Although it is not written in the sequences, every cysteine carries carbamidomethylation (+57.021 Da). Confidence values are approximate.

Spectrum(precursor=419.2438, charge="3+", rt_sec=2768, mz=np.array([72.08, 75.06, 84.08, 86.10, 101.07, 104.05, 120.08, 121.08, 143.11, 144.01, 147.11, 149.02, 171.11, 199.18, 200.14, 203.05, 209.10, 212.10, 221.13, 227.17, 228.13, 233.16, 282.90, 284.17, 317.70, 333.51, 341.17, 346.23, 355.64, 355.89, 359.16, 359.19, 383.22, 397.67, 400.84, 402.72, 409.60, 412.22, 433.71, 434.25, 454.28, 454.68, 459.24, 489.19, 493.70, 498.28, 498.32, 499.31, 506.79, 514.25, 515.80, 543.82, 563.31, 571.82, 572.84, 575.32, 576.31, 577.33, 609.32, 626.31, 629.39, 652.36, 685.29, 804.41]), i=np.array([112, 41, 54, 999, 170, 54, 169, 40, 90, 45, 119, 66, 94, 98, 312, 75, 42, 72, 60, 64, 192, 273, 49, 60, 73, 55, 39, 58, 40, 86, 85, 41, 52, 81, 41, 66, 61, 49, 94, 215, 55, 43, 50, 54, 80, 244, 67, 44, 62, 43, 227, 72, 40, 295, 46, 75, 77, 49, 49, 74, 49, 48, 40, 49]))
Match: IFGATHAINALK, 0.90
Molecular formula: C58H94N16O15
Calculated mass: 1254.7085 Da
Protein match: Succinate-semialdehyde dehydrogenase (Acetylating) (L484_013106, W9RCD5)
Measured neutral mass: 1254.710 Da
Stretches of unproven order: G3-A4, T5-H6, A7-L11
Fragment annotation: y1 = 147.11, y6 = 629.39, y8²⁺ = 434.25, y10²⁺ = 498.28, y11²⁺ = 571.82, y11-NH3²⁺ = 563.31, b6-H2O = 609.32, a2 = 233.16, immonium L/I = 86.10, immonium F = 120.08

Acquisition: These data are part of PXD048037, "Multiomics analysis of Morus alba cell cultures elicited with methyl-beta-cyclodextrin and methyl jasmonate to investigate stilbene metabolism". Sample organism: Morus alba. Conditions of this sample: material: suspension culture cells; extract: total protein, phenol extraction, tryptic digest; treatment: control (unelicited); time: 72 h. The enzyme used for digestion was trypsin. The fragmentation method was CID, and the measurements were made on 6550 iFunnel Q-TOF LC/MS.